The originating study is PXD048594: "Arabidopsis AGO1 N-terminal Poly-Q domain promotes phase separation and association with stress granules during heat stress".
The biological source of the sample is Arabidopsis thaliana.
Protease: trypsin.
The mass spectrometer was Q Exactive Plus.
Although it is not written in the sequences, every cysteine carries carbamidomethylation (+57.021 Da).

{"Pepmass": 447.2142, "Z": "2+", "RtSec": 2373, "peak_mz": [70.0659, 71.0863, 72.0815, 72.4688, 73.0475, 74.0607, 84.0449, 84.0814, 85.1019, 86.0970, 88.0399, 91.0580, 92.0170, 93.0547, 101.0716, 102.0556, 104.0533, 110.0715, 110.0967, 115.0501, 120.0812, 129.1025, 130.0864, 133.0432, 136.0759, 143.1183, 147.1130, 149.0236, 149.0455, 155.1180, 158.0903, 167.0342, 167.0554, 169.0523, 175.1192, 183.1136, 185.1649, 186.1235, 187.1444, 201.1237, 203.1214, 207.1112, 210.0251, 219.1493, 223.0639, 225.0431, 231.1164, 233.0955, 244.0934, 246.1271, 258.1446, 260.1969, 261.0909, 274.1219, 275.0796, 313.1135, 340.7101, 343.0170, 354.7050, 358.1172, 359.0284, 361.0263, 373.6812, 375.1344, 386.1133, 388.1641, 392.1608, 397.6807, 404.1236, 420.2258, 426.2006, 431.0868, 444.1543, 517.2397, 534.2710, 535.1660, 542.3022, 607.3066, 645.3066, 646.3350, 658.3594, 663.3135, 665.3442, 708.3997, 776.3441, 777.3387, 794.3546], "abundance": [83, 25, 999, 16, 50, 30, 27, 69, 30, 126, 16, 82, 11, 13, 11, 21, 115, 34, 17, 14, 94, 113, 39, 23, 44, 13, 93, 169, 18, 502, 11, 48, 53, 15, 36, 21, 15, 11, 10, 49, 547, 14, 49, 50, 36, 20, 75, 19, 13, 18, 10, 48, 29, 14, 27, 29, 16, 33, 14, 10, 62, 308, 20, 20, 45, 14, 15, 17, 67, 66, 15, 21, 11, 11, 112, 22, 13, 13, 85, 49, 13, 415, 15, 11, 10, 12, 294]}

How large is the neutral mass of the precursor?
Take the m/z, subtract 1.00728, multiply what remains by 2, and you get 892.414 Da.

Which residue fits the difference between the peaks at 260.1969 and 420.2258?
Gap: 160.0289 | Match: cysteine (C) with carbamidomethylation | Residue mass: 160.0306

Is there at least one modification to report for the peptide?
No, none to report.

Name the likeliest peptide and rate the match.
1. VMENCLK [99%]

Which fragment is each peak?
ion	m/z
imm V	72.0815
a2	203.1214
y5	663.3135
y6	794.3546
imm L/I	86.0970
imm M	104.0533
y1-H2O	129.1025
y4	534.2710
y1	147.1130
y5-H2O	645.3066
b2	231.1164
imm K-NH3	84.0814
int. ENC	404.1236
y3	420.2258
y2	260.1969
int. ENC-H2O	386.1133
y1-NH3	130.0864
int. ME	261.0909
int. NC	275.0796
imm E-H2O	84.0449
imm C(cam)	133.0432
int. MENC	535.1660
imm E	102.0556
int. MEN	375.1344
int. ME-CO	233.0955
int. CL-CO	246.1271
y6++	397.6807
int. CL	274.1219
int. NCL	388.1641
int. EN	244.0934
y4-NH3	517.2397
y6-H2O	776.3441